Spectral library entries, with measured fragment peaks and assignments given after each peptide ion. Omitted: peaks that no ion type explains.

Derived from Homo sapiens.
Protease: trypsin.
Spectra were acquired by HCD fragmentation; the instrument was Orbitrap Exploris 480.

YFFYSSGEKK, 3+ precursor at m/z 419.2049
[136.076,100] [Y immonium]|[283.144,35] [a2]|[635.336,25] [y6]|[798.399,18] [y7]|[267.149,15] [int(FF-CO)]|
[311.139,8] [b2]|[548.304,7] [y5]|[275.208,7] [y2]|[295.144,4] [int(FF)]|[461.272,4] [y4]|
[945.472,3] [y8]|[780.390,3] [y7-H2O]|[147.113,3] [y1]|[399.704,2] [y7++]|[473.238,2] [y8++]|
[361.135,2] [int(SSGE)]|[257.198,2] [y2-H2O]|[617.324,1] [y6-H2O]|[458.209,1] [b3]|[223.107,1] [int(YS-CO)]|
[251.102,1] [int(YS)]
Estimated confidence: 0.99